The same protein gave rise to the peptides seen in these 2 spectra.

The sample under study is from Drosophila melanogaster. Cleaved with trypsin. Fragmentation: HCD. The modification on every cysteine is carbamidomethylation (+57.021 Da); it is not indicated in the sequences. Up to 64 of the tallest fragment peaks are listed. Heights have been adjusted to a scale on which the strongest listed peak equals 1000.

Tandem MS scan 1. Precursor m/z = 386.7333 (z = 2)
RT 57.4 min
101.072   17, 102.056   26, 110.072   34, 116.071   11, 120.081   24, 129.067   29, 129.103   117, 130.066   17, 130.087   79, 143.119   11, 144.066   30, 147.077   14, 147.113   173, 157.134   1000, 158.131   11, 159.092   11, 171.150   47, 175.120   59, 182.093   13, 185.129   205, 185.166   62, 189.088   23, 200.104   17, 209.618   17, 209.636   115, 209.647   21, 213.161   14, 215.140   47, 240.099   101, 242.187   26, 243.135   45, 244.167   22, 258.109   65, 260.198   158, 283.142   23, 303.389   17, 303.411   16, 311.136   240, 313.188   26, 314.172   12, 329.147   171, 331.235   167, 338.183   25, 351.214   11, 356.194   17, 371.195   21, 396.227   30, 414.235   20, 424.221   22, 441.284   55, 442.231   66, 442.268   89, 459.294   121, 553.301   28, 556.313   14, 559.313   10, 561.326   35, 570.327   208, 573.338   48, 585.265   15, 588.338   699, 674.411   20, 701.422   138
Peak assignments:
y1: 147.113
y2: 260.198
y3: 331.235
y4: 459.294
y5: 588.338
y6: 701.422
y6 2+: 351.214
b2: 185.129
b3: 314.172
b4: 442.231
y1-H2O: 129.103
y1-NH3: 130.087
y2-H2O: 242.187
y4-H2O: 441.284
y4-NH3: 442.268
y5-H2O: 570.327
b4-H2O: 424.221
a2: 157.134
a4: 414.235
internal-QA: 200.104
internal-LE-CO: 215.140
internal-EQ-H2O: 240.099
internal-LE: 243.135
internal-EQ: 258.109
internal-EQA-H2O: 311.136
internal-QAL: 313.188
internal-EQA: 329.147
internal-LEQ: 371.195
immonium Q: 101.072
immonium E: 102.056
Assignment: ALEQALK (confident)

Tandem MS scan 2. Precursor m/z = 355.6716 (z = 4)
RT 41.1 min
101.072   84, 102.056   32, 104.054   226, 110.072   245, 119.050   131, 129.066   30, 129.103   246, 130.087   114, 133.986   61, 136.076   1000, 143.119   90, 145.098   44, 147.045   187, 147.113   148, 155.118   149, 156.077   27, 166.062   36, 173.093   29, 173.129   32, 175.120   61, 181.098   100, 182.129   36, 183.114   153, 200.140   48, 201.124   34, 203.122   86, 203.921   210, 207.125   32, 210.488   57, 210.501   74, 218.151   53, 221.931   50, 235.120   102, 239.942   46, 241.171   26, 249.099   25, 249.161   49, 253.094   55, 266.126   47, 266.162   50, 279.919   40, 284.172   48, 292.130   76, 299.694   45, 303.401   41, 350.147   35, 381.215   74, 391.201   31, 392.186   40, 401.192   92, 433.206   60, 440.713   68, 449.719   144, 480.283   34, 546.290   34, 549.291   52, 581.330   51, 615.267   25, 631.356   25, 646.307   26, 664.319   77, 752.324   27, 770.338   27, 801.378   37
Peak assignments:
y1: 147.113
y2: 284.172
y4: 549.291
y5: 664.319
y6: 801.378
y6 2+: 401.192
y7 2+: 449.719
b2: 292.130
b3: 391.201
y1-H2O: 129.103
y1-NH3: 130.087
y2-H2O: 266.162
y5-H2O: 646.307
y6-H2O 2+: 392.186
y7-H2O 2+: 440.713
internal-PH-CO: 207.125
internal-PH: 235.120
internal-HD: 253.094
internal-HQ: 266.126
internal-PHD: 350.147
internal-PHDHQ: 615.267
internal-PHDHQH: 752.324
immonium Q: 101.072
immonium M: 104.054
immonium H: 110.072
immonium Y: 136.076
Assignment: YQVMPHDHQHK (confident)

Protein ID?
Multifunctional fusion protein (P5CDh1, Q8T3P0).

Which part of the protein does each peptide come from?
ALEQALK (58-64), YQVMPHDHQHK (89-99).

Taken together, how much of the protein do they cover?
18 of 574 amino acid residues (3%).